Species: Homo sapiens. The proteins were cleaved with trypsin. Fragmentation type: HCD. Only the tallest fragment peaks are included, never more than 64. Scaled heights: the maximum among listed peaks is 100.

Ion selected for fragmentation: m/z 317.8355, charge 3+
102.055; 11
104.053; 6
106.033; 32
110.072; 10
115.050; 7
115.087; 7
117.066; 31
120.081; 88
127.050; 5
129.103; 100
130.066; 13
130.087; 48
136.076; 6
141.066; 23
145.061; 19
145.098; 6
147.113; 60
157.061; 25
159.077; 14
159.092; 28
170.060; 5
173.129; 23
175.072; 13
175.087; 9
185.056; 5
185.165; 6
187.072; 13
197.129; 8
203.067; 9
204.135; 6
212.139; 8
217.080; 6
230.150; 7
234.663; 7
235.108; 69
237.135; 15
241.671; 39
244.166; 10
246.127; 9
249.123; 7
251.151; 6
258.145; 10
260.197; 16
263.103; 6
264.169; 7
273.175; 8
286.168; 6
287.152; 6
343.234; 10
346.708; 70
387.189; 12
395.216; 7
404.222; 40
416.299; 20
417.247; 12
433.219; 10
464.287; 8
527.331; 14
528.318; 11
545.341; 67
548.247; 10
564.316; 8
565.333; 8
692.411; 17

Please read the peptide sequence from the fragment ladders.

Precursor m/z 317.8355, charge 3+, neutral mass 950.485 Da.

y ladder (C-terminus first), start = water + proton (19.018):
y1 147.113: +128.095 = K
y2 260.197: +113.084 = L/I
y3 416.299: +156.102 = R
y4 545.341: +129.042 = E
y5 692.411: +147.070 = F
From the last y ion to the intact peptide (MH+): 259.08 = a gap that may be C(+57.02) + V, or M + Q (this step gives no order)

Sequence with mass gaps: [259.08 Da]FERLK. Each L may be isoleucine.

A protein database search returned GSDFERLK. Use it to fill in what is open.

259.08 = GSD (calculated 259.080)
The whole peptide comes to 950.482 Da, against 950.485 measured.

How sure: near certain, 99%
Ions assigned:
129.103 y1-H2O
120.081 immonium F
346.708 y5²⁺
235.108 int DF-CO
545.341 y4
147.113 y1
130.087 y1-NH3
404.222 y6²⁺
117.066 a2
416.299 y3
145.061 b2
692.411 y5
260.197 y2
527.331 y4-H2O
175.072 int SD-CO
528.318 y4-NH3
102.055 immonium E
433.219 int FER
548.247 int DFER
203.067 int SD
273.175 y4²⁺
264.169 y4-H2O²⁺
395.216 y6-H2O²⁺
263.103 int DF
185.056 int SD-H2O
127.050 b2-H2O